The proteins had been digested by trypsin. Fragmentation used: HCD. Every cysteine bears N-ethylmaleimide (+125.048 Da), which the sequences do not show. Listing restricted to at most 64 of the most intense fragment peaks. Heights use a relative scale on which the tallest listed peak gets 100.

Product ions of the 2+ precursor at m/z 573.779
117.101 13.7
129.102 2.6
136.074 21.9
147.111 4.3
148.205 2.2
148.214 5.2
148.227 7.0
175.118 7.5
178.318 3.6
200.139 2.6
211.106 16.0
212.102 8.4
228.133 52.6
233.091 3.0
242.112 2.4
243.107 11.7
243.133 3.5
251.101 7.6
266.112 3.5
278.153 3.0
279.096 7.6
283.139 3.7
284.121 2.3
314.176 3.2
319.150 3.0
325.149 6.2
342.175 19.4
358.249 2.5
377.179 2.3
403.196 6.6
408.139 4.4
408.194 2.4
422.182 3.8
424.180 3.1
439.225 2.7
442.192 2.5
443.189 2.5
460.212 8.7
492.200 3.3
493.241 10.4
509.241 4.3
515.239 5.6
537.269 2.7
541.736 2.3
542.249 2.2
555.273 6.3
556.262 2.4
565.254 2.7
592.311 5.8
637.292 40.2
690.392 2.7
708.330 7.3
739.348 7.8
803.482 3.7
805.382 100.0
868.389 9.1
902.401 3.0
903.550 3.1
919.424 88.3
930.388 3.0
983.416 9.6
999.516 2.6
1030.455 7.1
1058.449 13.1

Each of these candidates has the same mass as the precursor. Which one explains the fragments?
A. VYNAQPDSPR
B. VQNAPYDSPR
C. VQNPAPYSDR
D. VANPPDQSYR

VQNPAPYSDR, option C.

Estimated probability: 99%
Matched peaks:
136.074 → immonium Y
175.118 → y1
200.139 → a2
211.106 → b2-NH3
212.102 → internal-NP
228.133 → b2
233.091 → internal-YS-H2O
243.107 → internal-QN
251.101 → internal-YS
283.139 → internal-NPA
314.176 → a3
319.150 → y5++
325.149 → b3-NH3
342.175 → b3
377.179 → y3
403.196 → y7++
439.225 → b4
460.212 → y8++
493.241 → b5-NH3
515.239 → y9-H2O++
637.292 → y5
708.330 → y6
805.382 → y7
902.401 → y8-NH3
919.424 → y8
1030.455 → y9-NH3